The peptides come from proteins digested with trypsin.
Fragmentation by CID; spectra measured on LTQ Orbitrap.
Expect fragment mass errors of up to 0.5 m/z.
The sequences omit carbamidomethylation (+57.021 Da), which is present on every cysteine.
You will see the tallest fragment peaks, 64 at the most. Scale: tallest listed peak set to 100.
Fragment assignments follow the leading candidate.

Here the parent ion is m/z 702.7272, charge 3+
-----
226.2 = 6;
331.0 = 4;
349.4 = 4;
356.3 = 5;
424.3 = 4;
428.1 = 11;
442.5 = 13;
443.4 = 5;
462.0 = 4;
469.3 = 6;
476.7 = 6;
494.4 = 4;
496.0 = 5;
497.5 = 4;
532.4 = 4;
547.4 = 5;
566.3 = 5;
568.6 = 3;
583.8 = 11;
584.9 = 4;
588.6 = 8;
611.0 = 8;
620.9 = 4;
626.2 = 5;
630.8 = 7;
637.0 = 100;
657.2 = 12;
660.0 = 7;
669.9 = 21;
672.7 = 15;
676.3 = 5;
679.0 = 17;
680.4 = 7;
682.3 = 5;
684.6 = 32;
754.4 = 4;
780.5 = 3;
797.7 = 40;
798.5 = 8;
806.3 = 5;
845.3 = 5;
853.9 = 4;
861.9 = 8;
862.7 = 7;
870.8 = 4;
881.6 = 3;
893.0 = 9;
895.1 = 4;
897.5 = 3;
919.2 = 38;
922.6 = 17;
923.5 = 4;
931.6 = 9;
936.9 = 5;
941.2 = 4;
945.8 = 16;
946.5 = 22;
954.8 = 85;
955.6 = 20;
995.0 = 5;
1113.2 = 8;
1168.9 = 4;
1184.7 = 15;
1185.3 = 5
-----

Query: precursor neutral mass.
The value is 2105.160 Da, the product of (m/z − 1.00728) and 3.

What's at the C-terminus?
Lysine, i.e. K.

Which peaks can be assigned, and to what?
y19+++ = 637.0, y19++ = 954.8, y16++ = 797.7, y18++ = 919.2, y20+++ = 669.9, y9+ = 922.6, y19-H2O++ = 945.8, b12+ = 1184.7, y4+ = 442.5, b12-H2O++ = 583.8, y12++ = 611.0, y17++ = 861.9, y7-NH3+ = 680.4, y4+ 13C = 443.4, y4-H2O+ = 424.3, y9+ 13C = 923.5, b18++ = 881.6

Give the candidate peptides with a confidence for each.
VVANESTANKVAPKPASPPTK
Conf.: 0.99
Could also be: none close

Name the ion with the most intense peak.
For m/z 637.0, the assignment is y19+++: the last 19 residues (ANESTANKVAPKPASPPTK), charge 3+.

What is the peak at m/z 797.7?
It is y16++ at m/z 797.7: the last 16 residues (STANKVAPKPASPPTK), charge 2+.

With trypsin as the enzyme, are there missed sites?
The count is 1, after K10.

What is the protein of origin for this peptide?
RNA-binding protein (Tb06.26G9.840, Q587B0), residues 227 to 247.